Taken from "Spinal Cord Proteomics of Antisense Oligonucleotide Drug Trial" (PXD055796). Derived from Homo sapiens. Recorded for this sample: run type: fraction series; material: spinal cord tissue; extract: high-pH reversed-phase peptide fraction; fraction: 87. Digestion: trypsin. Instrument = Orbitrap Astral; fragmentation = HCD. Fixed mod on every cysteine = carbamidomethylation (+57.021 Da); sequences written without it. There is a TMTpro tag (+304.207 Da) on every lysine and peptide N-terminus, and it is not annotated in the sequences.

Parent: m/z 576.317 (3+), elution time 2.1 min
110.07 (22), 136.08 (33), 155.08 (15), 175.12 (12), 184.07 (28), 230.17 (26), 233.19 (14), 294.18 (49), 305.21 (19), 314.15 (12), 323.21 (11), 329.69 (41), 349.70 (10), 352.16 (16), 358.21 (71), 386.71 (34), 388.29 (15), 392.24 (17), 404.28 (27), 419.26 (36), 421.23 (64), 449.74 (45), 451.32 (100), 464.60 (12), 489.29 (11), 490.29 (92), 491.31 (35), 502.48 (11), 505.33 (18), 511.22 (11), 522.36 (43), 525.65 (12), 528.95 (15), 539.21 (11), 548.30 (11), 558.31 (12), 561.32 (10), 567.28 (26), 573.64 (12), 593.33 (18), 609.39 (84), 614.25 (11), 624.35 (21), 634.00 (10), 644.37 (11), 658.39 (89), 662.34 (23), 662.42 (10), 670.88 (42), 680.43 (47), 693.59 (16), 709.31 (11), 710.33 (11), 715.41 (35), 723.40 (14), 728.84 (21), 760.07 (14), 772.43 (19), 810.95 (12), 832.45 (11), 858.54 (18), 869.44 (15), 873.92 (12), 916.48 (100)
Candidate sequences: {"NAPAGGSGMASAK": "99%"}
Formula: C60[13C]14H125N17[15N]4O23S; Matched intensity: 40%; Bond coverage: 10 of 12; Protein: Alpha-1A adrenergic receptor (ADRA1A, P35348); Protein positions: 240-252; Observed mass: 1725.929 Da; Order not fixed by the main ion series: P3-A4, S7-G8
Matched peaks:
mz,ion
916.48,b8
451.32,y1
490.29,b2
658.39,b4
609.39,y3
680.43,y4
522.36,y2
419.26,b1
715.41,b5
772.43,b6
305.21,whole tag
505.33,y2-NH3
662.42,y4-H2O